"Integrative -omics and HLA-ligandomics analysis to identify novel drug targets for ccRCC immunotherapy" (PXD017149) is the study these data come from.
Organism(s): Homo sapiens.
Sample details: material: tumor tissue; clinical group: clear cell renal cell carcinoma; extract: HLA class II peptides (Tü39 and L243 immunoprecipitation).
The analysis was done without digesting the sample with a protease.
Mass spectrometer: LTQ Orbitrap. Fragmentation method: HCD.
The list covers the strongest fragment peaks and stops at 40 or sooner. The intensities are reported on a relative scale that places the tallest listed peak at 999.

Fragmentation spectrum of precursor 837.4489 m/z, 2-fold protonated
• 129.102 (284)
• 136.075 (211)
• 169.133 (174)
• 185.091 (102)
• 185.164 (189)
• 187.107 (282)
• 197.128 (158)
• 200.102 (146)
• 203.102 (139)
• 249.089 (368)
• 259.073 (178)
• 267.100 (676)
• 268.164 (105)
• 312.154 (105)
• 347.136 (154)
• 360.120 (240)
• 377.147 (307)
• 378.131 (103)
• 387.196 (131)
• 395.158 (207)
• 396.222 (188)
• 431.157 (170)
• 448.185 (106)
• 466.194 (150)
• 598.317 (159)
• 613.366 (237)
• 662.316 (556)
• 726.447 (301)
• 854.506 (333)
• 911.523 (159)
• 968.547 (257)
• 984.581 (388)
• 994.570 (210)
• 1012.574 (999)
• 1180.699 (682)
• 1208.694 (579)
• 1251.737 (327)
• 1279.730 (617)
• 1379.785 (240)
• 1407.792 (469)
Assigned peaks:
169.133 internal PV-CO
197.128 internal PV
200.102 internal AQ
203.102 a2
249.089 y2-H2O
267.100 y2
268.164 internal PVA
347.136 internal AQM[Oxidation]
377.147 y3-H2O
378.131 y3-NH3
387.196 b3
395.158 y3
396.222 internal PVAQ
448.185 y4-H2O
466.194 y4
598.317 y6-CH4SO
613.366 b5
662.316 y6
726.447 b6
854.506 b7
911.523 b8
984.581 a9
994.570 b9-H2O
1012.574 b9
1180.699 a11
1208.694 b11
1251.737 a12
1279.730 b12
1379.785 a13
1407.792 b13
ID: ETRILLQGTPVAQM[Oxidation]T - secure
PTMs: oxidation on M14; Formula: C71H124N20O24S; Monoisotopic mass: 1672.8818 Da; Intensity explained: 82%; Cleavages seen: 9 of 14; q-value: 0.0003; From protein: Complement C3 (C3, P01024); Protein positions: 977-991; Protein's organism: Homo sapiens; Measured neutral mass: 1672.883 Da; Order not shown by the fragments: E1-R3, P10-V11, M14-T15